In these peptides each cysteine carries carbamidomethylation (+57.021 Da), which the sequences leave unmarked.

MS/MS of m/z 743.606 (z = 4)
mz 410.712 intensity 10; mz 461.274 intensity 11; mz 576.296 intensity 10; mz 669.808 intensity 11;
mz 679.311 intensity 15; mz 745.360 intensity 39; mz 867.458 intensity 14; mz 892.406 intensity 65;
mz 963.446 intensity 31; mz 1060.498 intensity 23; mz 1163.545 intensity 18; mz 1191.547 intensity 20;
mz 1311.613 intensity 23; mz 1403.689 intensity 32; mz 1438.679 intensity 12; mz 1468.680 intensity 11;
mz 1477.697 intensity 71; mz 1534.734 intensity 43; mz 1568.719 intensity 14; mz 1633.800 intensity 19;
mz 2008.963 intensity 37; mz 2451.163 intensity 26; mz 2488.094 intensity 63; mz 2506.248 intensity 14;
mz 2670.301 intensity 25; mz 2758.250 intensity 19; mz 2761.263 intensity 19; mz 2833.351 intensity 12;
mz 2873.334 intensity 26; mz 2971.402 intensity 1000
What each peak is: y4 (461.27), y5 (576.30), y7 (867.46), y12 (1403.69), y13 (1534.73), y14 (1633.80), y17 (2008.96), y22 (2488.09), b9 (892.41), b10 (963.45), b11 (1060.50), b12 (1191.55), b15 (1568.72), a12 (1163.55), precursor (2971.40)
Candidates:
#1 VIISAPSADAPMFVMGVNHEKYDNSLK, carrying a calcium ion in place of two protons (+37.947 Da) at an undetermined site, tentative

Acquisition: Species of origin: Homo sapiens. The study asks how hypoxia promotes glycolysis beyond HIF-1-driven transcription of glycolytic enzymes. Rate-limiting glycolytic enzymes were immunoprecipitated from Caco-2 intestinal epithelial cells kept in normoxia or hypoxia (1% O2), and their interactomes were analysed by mass spectrometry. The peptides come from proteins digested with trypsin. Instrument for these spectra: Q Exactive. These are deconvoluted peaks, so an ion of higher charge, the precursor included, can appear at its 1+ m/z.